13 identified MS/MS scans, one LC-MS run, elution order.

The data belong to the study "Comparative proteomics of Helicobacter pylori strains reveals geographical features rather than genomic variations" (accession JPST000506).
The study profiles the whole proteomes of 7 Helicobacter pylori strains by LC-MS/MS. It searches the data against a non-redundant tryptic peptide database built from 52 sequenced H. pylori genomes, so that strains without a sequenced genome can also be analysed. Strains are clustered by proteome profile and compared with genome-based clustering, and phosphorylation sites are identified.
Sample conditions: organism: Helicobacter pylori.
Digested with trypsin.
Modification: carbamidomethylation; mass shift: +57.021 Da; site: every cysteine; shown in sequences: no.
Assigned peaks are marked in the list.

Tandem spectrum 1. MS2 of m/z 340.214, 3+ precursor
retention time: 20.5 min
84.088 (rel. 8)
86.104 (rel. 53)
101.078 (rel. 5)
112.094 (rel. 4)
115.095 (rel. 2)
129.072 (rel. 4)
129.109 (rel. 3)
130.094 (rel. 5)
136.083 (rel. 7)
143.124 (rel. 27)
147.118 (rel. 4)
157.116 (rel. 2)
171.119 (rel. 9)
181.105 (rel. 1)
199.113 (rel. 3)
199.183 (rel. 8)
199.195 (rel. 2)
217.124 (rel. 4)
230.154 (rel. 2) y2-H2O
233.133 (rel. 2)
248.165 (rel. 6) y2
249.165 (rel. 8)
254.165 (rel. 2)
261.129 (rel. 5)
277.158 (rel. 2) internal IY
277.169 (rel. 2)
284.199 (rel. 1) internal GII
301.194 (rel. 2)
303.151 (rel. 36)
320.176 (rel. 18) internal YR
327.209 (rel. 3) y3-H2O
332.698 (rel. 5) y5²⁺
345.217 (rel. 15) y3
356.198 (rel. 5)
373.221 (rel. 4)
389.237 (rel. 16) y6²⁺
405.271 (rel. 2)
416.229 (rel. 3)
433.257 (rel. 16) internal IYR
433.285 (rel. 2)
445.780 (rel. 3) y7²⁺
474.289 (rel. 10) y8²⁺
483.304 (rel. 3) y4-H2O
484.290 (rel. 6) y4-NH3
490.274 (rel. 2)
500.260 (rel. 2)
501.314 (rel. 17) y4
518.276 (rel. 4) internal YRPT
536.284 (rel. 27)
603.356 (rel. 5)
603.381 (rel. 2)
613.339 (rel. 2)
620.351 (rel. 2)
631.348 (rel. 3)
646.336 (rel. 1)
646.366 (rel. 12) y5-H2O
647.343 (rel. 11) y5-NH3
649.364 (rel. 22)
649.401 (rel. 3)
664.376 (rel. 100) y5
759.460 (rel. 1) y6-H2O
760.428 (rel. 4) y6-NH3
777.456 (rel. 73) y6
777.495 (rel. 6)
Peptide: AGIIYRPTK, 0.99
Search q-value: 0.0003
Observed mass: 1017.620 Da

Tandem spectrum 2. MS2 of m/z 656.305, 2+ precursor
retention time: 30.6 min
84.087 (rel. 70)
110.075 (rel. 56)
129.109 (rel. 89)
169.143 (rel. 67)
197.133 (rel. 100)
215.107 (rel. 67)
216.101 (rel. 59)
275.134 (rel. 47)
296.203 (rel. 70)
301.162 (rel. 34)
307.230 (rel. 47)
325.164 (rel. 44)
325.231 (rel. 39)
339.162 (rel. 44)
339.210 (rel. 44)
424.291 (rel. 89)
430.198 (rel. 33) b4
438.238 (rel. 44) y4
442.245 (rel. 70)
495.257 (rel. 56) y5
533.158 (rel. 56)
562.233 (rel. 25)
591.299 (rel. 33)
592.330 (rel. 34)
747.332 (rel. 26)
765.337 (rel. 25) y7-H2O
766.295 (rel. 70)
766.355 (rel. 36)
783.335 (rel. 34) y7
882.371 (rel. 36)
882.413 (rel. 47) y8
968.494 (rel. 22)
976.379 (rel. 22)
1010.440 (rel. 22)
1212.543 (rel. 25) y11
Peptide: VDSQVQCGFGSK, 0.90
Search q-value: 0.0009
Observed mass: 1310.595 Da

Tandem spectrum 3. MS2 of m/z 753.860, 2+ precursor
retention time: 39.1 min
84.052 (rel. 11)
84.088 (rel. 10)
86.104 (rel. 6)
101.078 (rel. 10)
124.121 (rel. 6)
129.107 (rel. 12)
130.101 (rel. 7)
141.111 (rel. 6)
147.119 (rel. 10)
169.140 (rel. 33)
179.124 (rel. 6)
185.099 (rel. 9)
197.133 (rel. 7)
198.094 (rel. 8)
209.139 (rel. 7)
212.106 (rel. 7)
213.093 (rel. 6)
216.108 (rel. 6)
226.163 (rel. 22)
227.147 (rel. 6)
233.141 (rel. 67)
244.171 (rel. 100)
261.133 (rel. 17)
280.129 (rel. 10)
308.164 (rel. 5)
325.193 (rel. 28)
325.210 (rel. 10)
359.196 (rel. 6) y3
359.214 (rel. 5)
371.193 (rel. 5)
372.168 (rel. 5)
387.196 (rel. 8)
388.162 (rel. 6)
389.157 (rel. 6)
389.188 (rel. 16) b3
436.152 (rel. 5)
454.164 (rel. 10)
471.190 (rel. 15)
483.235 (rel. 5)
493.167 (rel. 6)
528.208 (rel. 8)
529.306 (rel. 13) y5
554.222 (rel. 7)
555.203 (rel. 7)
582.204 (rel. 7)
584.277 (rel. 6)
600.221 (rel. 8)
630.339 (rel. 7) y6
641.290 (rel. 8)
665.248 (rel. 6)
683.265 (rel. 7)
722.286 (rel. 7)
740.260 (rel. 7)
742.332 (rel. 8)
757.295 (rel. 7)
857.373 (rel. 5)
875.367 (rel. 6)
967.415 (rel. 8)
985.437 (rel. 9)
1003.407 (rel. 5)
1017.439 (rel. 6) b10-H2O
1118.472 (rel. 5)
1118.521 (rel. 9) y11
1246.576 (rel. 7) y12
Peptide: M(ox)LQTGDNTTGLDPK, 0.90
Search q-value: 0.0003
Observed mass: 1505.705 Da

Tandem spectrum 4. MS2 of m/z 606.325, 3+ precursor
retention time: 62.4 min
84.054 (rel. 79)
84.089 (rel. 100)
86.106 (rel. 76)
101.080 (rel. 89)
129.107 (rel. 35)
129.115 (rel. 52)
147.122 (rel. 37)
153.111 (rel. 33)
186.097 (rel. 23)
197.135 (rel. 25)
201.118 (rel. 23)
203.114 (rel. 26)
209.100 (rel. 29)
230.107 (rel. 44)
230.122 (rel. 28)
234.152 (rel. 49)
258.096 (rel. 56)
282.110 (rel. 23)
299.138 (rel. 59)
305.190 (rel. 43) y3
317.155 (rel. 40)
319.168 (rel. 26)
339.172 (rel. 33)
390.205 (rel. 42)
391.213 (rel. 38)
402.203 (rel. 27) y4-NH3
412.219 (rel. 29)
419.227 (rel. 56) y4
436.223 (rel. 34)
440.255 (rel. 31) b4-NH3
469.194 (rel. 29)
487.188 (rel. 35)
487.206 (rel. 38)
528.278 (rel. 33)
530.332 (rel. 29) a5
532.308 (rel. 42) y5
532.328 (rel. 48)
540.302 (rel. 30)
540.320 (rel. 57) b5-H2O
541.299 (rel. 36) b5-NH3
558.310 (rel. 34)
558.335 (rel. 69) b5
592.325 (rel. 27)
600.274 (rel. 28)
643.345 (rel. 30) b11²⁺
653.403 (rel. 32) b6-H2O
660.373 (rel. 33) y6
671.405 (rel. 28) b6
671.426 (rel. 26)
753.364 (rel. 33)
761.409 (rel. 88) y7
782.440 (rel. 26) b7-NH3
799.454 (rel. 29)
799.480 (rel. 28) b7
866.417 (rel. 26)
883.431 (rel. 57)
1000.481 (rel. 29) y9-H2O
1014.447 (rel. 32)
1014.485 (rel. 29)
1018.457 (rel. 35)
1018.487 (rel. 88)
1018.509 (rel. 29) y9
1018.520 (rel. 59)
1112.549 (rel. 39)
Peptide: KLSQTIQPCTQLNASK, 0.90
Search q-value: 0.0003
Observed mass: 1815.953 Da

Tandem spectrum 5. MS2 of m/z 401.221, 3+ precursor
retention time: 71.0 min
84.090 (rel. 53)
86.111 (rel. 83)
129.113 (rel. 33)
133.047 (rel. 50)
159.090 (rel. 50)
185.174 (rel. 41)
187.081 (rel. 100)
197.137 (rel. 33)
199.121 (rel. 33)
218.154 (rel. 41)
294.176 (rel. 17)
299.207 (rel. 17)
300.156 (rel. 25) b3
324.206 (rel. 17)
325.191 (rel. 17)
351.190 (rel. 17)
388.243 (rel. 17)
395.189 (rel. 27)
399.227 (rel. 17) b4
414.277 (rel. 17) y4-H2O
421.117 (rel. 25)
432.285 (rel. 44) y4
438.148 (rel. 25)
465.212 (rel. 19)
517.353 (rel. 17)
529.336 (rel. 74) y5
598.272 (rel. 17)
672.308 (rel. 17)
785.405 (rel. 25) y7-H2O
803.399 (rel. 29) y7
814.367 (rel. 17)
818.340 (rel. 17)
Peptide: GELVNCPTIAK, 0.90
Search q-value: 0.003
Observed mass: 1200.641 Da

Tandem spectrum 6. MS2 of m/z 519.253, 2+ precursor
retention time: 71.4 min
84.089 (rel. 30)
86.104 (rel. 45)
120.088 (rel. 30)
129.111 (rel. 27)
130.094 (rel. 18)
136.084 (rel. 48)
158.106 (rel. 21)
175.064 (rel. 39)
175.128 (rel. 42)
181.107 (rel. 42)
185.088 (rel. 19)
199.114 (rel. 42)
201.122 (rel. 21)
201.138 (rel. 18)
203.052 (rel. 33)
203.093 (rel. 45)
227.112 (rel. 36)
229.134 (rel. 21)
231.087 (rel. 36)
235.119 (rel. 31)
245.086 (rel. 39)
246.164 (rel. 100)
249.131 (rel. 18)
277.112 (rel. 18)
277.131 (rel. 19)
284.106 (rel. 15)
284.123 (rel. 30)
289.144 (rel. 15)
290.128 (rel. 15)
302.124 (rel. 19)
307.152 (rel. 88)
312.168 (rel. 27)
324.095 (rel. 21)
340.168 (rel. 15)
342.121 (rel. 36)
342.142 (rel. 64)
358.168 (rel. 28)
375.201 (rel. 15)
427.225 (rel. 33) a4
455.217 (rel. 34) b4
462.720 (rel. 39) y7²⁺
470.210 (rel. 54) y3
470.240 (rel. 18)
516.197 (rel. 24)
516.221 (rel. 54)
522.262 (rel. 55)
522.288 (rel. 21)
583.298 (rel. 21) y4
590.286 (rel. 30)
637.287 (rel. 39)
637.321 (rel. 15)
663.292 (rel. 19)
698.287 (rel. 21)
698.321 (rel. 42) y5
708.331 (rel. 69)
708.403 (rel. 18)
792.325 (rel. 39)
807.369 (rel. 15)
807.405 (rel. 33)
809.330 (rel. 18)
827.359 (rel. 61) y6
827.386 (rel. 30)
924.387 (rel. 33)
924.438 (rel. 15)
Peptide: LPEDIYCK, 0.90
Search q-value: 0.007
Observed mass: 1036.491 Da

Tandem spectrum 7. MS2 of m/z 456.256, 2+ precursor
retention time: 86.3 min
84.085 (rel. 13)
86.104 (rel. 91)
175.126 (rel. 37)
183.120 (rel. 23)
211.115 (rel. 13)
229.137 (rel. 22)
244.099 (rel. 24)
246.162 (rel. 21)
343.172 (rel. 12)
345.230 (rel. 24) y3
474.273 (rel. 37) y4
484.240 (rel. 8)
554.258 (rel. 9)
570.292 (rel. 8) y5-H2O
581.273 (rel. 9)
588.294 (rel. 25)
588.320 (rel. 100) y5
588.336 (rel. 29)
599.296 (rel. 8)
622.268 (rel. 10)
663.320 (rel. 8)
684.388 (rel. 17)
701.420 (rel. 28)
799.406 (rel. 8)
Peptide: (pyro)-QVINEVAR, 0.90
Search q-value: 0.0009
Observed mass: 910.497 Da

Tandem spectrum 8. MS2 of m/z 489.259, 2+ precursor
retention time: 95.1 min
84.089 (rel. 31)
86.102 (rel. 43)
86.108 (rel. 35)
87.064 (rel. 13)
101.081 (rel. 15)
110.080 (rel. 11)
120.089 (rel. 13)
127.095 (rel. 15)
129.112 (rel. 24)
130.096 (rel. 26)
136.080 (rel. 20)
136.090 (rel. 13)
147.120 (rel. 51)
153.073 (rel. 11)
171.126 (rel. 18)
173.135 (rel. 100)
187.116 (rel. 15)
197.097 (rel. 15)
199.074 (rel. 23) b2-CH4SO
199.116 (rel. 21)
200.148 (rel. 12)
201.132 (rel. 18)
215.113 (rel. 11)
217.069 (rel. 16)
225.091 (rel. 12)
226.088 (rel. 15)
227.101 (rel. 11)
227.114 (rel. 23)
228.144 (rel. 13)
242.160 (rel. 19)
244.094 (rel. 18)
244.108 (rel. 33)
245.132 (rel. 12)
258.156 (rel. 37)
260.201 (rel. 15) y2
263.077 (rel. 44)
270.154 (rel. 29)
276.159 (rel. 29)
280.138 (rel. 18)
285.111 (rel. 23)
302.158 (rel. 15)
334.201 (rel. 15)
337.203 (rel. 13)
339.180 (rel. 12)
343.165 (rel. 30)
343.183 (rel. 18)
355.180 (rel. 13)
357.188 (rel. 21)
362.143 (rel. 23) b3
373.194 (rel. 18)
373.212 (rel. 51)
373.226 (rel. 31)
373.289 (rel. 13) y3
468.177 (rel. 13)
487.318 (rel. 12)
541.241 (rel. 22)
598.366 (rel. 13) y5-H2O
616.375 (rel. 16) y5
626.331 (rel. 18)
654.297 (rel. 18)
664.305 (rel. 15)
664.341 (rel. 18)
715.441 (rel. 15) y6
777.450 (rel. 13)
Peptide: M(ox)DVENLIK, 0.90
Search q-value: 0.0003
Observed mass: 976.503 Da

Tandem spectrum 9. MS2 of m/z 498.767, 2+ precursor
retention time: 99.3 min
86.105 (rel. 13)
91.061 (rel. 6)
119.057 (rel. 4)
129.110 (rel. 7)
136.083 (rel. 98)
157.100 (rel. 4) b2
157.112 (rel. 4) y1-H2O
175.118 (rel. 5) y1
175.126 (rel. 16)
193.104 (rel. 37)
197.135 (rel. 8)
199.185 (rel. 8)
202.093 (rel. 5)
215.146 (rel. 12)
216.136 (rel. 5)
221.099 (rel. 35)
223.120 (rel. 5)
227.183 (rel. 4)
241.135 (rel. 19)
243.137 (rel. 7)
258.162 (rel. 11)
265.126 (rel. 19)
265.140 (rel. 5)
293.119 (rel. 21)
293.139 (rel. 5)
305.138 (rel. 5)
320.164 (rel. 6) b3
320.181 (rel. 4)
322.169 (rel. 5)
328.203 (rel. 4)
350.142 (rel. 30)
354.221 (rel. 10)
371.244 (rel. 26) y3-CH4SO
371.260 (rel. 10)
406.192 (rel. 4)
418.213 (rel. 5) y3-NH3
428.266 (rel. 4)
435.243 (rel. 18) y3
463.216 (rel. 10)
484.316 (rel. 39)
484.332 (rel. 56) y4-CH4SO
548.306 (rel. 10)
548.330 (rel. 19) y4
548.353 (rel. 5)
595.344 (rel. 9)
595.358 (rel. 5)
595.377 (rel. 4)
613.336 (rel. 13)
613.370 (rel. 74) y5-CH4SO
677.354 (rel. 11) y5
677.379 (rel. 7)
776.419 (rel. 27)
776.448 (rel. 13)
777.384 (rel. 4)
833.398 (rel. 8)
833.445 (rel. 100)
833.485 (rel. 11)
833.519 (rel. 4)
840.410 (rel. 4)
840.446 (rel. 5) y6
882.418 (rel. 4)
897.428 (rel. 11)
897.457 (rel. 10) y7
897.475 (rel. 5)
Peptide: VGYEIIM(ox)R, 0.90
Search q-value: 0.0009
Observed mass: 995.519 Da

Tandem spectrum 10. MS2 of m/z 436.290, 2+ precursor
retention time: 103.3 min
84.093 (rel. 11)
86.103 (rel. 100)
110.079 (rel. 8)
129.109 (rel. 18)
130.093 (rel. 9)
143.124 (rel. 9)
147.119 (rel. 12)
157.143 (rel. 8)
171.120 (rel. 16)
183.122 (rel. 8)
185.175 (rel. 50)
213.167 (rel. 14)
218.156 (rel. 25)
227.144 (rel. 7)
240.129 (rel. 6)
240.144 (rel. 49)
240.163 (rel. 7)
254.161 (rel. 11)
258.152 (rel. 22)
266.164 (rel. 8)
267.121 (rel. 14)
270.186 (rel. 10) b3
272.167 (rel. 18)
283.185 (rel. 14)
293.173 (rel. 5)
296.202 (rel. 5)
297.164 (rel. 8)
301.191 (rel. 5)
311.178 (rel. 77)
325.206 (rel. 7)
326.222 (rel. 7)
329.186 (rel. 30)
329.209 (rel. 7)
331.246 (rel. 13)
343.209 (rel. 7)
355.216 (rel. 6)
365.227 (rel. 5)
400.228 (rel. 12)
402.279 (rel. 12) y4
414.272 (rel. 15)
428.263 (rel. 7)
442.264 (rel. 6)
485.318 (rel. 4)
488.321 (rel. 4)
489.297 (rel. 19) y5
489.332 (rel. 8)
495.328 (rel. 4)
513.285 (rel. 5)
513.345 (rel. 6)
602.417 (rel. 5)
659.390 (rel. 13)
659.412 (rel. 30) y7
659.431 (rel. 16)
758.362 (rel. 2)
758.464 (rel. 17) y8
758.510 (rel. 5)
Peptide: IVGISAIAK, 0.90
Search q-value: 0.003
Observed mass: 870.565 Da

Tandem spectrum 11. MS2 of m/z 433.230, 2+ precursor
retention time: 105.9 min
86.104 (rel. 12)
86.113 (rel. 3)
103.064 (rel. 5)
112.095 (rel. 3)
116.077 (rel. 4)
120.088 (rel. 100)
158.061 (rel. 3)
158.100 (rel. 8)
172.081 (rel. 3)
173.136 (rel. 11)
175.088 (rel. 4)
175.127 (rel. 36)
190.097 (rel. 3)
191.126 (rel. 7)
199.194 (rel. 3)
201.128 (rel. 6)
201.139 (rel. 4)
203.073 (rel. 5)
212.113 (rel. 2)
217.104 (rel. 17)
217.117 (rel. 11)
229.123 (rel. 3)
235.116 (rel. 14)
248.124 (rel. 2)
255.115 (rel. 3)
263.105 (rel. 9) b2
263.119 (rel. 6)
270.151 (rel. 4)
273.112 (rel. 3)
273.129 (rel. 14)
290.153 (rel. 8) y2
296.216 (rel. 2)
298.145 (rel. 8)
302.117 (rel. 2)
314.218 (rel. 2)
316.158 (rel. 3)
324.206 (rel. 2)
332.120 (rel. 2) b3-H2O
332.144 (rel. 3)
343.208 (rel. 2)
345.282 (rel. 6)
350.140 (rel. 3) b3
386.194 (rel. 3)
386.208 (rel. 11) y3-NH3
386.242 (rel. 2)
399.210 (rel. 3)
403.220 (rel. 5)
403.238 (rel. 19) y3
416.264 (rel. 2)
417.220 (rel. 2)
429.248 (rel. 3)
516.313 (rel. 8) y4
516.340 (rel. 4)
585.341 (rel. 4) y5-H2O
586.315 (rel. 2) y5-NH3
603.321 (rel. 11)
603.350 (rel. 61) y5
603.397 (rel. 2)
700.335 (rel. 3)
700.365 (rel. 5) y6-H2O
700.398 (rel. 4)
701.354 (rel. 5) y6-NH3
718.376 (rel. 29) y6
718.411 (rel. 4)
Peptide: FDSILDR, 0.90
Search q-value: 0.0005
Observed mass: 864.445 Da

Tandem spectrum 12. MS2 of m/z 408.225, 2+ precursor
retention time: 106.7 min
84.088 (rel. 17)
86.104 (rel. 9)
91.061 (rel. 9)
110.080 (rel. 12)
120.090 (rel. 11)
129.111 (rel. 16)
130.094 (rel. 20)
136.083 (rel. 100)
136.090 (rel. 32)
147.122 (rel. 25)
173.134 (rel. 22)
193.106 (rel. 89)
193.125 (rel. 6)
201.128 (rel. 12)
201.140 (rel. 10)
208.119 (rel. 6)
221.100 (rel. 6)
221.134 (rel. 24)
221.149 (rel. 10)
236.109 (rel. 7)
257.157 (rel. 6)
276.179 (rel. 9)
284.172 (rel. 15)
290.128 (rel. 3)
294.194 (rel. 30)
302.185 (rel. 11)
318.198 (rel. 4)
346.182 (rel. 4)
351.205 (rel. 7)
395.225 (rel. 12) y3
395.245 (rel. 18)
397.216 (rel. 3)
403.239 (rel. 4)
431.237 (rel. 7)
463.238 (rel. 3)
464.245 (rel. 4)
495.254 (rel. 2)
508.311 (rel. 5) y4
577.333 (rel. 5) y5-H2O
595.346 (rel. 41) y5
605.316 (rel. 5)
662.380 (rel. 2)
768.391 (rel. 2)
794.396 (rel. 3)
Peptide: GYSITFK, 0.90
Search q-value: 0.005
Observed mass: 814.435 Da

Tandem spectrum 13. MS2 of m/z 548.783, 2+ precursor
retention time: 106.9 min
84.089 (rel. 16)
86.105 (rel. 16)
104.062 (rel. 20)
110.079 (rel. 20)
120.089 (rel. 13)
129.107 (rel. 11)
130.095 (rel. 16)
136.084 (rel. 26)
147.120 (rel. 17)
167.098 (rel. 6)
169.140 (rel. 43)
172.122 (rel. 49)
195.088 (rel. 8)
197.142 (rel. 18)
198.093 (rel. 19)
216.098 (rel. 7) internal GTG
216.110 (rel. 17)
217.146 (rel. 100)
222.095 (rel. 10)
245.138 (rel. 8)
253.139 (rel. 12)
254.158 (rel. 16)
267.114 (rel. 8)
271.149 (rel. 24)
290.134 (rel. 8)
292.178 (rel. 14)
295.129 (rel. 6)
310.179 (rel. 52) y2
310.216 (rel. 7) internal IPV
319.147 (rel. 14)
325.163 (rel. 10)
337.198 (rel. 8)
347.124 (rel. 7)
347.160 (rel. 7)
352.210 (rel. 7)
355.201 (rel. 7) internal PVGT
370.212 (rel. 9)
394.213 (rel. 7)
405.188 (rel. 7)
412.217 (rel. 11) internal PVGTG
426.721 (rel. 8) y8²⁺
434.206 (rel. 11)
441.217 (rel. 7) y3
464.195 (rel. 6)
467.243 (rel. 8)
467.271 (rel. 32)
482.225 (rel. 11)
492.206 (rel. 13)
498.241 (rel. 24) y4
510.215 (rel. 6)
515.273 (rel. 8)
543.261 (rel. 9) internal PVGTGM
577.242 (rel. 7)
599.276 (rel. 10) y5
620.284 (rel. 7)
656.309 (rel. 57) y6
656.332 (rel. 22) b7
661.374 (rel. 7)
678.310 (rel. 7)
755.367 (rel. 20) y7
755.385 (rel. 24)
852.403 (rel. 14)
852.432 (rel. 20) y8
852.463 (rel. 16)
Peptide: MIPVGTGMYK, 0.99
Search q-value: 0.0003
Observed mass: 1095.551 Da